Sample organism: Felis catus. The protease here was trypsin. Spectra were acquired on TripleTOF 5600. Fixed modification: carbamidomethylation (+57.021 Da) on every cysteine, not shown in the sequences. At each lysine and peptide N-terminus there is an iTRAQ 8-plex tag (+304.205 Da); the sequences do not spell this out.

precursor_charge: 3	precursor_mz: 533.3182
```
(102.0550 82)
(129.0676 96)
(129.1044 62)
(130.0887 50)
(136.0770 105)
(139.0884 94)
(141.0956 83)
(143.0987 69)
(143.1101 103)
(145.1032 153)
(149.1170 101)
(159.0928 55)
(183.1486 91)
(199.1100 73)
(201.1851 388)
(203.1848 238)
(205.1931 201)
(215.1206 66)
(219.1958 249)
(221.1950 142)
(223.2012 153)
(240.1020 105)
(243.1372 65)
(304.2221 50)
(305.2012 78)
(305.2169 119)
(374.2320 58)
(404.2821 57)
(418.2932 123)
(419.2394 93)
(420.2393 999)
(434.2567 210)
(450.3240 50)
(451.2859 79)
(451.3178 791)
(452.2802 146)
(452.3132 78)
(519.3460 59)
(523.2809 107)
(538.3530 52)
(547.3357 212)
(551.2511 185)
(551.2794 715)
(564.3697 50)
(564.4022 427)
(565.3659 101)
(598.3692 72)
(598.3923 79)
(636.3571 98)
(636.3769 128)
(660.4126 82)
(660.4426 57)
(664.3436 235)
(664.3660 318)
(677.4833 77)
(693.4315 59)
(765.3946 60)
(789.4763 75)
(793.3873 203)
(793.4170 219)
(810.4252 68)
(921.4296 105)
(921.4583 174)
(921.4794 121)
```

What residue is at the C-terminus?
Residue: lysine (K).

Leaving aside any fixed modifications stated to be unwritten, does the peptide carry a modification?
No, nothing to report.

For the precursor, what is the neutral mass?
The calculation (m/z − 1.00728) × 3 returns 1596.933 Da.

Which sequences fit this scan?
DMLEQLLK (confidence 0.99)

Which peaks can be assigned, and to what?
102.06: Imm-E
420.24: b1
451.32: y1
523.28: a2
551.28: b2
564.40: y2
636.38: a3
664.37: b3
677.48: y3
793.42: b4
921.46: b5

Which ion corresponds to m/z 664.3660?
Peak m/z 664.3660 -> b3: the first 3 residues (DML), charge 1+.

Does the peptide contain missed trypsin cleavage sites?
Zero.

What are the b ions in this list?
b1, b2, b3, b4 and b5.